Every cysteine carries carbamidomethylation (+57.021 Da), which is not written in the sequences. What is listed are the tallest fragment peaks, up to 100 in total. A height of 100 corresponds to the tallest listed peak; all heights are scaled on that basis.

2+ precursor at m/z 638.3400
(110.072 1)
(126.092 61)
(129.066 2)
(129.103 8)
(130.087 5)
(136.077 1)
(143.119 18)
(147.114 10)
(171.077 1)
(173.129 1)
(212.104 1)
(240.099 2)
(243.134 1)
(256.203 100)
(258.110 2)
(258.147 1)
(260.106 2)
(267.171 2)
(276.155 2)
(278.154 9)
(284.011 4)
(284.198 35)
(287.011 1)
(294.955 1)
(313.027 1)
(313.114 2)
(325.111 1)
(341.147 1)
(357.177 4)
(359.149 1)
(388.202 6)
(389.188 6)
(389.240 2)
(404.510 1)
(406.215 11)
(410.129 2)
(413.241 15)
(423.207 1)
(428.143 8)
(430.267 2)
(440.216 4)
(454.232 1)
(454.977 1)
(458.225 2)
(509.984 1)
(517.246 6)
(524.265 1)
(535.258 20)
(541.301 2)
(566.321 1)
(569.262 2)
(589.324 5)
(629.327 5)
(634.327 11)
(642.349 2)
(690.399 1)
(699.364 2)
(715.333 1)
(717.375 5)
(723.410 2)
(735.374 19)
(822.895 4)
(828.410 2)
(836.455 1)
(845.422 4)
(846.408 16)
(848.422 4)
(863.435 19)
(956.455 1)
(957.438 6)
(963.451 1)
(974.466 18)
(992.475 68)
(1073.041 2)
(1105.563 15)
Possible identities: {"[+42.0106]-KLEQTVEQMK": "80%", "K[+42.0106]LEQTVEQMK": "10%"}
The doubt is over which residue is modified.
Species: Homo sapiens
Fragment matches (top candidate): y(1)-H2O+ (129.103), y(1)-NH3+ (130.087), a(1)+ (143.119), y(1)+ (147.114), int. EQ-H2O (240.099), int. LE (243.134), a(2)+ (256.203), int. EQ (258.110), int. QM (260.106), b(2)-NH3+ (267.171), y(2)+ (278.154), b(2)+ (284.198), int. VEQ (357.177), y(3)-H2O+ (388.202), y(3)-NH3+ (389.188), y(3)+ (406.215), b(3)+ (413.241), int. EQTV (458.225), y(4)-H2O+ (517.246), y(4)+ (535.258), b(4)+ (541.301), prec-H2O++ (629.327), y(5)+ (634.327), b(5)+ (642.349), b(6)-H2O+ (723.410), y(6)+ (735.374), y(7)-H2O+ (845.422), y(7)-NH3+ (846.408), y(7)+ (863.435), y(8)-H2O+ (974.466), y(8)+ (992.475), y(9)+ (1105.563)

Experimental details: This one is from Homo sapiens. Proteolysis: trypsin. Fragment ions were generated by HCD.